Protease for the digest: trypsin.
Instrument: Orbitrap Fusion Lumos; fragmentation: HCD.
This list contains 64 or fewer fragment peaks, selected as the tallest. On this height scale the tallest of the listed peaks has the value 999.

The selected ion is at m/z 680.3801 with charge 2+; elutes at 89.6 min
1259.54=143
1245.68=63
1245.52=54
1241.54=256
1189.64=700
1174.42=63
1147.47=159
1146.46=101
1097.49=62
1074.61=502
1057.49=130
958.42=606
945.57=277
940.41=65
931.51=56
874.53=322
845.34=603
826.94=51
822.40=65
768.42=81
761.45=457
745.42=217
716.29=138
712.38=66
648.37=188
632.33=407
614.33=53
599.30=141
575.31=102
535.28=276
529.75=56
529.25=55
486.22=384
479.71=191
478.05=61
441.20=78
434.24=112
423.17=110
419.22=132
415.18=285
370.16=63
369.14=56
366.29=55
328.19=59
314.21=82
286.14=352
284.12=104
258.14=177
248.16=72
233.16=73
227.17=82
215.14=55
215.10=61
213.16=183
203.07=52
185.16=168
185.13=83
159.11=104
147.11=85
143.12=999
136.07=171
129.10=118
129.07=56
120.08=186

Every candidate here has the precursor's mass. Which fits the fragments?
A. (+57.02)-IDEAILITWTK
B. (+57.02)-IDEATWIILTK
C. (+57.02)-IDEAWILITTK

Option A. How many b and y ions match? 15 for A, 9 for B and 9 for C.

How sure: 0.85
Peak annotations:
a1+: 143.12
y10+: 1189.64
y9+: 1074.61
y6+: 761.45
b4+: 486.22
b2+: 286.14
y7+: 874.53
b3+: 415.18
y8+: 945.57
y4+: 535.28
y5+: 648.37
a2+: 258.14
b5+: 599.30
y1-H2O+: 129.10
y3+: 434.24
y1+: 147.11
internal AI: 185.13
internal IL: 227.17
y2+: 248.16
b6+: 712.38
internal IT: 215.14